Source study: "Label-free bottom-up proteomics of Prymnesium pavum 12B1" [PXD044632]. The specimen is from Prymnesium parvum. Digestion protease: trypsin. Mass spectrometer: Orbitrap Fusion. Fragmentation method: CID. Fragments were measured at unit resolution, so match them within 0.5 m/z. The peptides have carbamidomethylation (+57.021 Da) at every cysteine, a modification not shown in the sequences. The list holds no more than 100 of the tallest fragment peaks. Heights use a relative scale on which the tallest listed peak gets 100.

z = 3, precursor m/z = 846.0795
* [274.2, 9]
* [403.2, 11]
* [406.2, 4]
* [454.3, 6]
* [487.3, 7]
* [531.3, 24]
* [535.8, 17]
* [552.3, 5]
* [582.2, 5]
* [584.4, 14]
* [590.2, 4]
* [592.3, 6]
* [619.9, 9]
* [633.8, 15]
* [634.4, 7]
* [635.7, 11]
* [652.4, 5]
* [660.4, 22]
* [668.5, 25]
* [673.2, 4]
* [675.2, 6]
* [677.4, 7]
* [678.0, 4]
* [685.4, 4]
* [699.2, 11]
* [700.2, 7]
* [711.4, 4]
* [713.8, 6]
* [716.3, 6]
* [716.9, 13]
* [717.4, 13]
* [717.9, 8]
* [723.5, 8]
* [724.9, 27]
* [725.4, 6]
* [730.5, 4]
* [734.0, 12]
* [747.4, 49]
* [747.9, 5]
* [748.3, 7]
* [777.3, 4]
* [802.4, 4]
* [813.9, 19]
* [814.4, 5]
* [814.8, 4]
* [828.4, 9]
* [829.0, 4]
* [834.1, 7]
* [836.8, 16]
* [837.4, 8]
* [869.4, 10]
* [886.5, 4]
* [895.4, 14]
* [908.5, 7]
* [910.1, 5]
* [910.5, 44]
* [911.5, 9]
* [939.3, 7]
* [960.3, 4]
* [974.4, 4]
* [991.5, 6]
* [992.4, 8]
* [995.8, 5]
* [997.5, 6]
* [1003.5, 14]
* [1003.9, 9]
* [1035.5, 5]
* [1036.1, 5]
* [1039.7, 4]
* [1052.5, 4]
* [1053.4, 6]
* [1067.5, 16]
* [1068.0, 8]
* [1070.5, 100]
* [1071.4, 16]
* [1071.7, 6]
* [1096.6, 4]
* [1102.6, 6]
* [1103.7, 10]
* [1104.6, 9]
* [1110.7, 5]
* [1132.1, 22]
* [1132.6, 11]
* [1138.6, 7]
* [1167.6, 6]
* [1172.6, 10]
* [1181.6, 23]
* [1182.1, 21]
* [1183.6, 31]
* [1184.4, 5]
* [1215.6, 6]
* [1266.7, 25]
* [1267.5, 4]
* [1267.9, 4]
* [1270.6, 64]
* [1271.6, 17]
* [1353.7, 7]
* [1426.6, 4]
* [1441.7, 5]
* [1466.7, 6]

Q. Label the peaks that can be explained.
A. 1070.5 y8+; 1270.6 y10+; 747.4 y6+; 910.5 y7+; 1183.6 y9+; 724.9 b16-H2O++; 668.5 b15-H2O++; 1266.7 b14+; 531.3 y4+; 1181.6 b23++; 660.4 y5+; 1132.1 b22++; 813.9 b17++; 1271.6 y10+ isotope; 535.8 y8++; 1071.4 y8+ isotope; 1067.5 b21++; 633.8 b14++; 1003.5 b20++; 584.4 b13++; 895.4 b18++; 734.0 b16++; 403.2 y3+; 1172.6 b23-H2O++; 274.2 y2+; 911.5 y7+ isotope; 723.5 b7+; 908.5 b10+; 1353.7 b15+; 677.4 b15++; 1466.7 b16+; 592.3 y9++; 713.8 y12++; 1167.6 b13+; 1110.7 b12+; 685.4 y11++; 1052.5 y8-H2O+

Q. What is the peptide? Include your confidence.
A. AVVKPVEGAGSDGVSICYSEQEVR
Confidence in the match: 0.99
Not ruled out: none in contention